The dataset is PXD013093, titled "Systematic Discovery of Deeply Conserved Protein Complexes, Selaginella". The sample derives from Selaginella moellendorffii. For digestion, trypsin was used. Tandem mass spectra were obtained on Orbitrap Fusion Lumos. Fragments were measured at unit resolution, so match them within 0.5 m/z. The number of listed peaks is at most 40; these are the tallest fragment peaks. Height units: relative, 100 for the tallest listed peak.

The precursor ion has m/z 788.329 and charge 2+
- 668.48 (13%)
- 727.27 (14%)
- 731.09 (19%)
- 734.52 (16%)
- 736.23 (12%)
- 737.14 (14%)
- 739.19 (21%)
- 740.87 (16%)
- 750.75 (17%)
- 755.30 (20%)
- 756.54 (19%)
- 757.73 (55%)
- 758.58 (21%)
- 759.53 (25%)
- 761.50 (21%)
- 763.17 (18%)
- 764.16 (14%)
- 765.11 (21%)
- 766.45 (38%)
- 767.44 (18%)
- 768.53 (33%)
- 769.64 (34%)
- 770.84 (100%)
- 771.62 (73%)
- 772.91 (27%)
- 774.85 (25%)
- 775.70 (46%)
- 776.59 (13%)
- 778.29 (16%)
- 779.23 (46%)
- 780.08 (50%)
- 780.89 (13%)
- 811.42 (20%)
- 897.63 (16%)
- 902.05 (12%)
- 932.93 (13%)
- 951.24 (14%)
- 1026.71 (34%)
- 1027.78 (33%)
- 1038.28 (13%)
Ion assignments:
precursor-H2O²⁺	779.23
y_10	1026.71
y_8	768.53
b_9	1038.28
Putative peptide: YGDDVEETEGYGGGK
Reliability: 0.90
Lower-ranked matches: none
Cleavages seen: 3 of 14; From protein: Uncharacterized protein (SELMODRAFT_446260, D8SPX1); Residues: 381-395; Precursor neutral mass: 1574.643 Da; Residues whose order the peaks leave open: Y1-V5, T8-E9, G10-K15